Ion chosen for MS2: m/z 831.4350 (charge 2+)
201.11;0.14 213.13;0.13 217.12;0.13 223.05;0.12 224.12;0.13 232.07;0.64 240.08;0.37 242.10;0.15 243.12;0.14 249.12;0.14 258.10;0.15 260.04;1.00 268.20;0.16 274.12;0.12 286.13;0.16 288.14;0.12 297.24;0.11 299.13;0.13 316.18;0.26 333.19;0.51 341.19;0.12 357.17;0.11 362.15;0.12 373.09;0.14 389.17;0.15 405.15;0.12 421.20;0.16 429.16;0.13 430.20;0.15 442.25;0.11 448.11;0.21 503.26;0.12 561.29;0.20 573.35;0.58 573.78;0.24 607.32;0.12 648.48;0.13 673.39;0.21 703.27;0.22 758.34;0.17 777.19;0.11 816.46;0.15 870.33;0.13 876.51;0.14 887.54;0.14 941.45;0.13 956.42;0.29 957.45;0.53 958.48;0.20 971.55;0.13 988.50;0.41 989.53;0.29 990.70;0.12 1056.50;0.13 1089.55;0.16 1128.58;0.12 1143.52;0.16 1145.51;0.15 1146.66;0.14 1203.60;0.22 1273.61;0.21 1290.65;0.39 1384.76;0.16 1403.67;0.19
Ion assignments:
mz,ion
333.19,y2
448.11,y3
561.29,y4
876.51,y7
1145.51,y10
573.35,y10++
1273.61,y11
260.04,b2
389.17,b3
673.39,b6
988.50,b9
316.18,y2-NH3
1128.58,y10-NH3
1384.76,y12-H2O
242.10,b2-H2O
232.07,a2
971.55,y8-H2O or b9-NH3
Possible sequences:
  MQEKGVISDILDWK (99%)
Calculated monoisotopic mass: 1660.8494 Da; Mass error: +3.6 ppm; Explained intensity: 40%; Cleavages seen: 9 of 13; Source protein: Acetyl-CoA carboxylase 1 (ACACA, Q13085); Position in protein: 2196-2209; Species: Homo sapiens; Observed mass: 1660.855 Da; Order not fixed by the main ion series: M1-Q2, G5-V6, S8-D9, W13-K14

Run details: Species: Homo sapiens. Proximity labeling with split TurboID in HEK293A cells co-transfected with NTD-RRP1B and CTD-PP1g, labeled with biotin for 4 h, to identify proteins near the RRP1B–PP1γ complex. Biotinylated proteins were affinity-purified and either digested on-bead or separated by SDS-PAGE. The sample: strain: HEK293A; material: cells; genotype: co-transfected NTD-RRP1B and CTD-PP1g split TurboID; treatment: biotin labeling; time: 4 h biotin labeling; extract: streptavidin affinity purification, on-bead digestion. The digest was prepared with trypsin. Peptides were fragmented with HCD and the spectra were recorded on LTQ Orbitrap. Expect fragment mass errors of up to 0.5 m/z.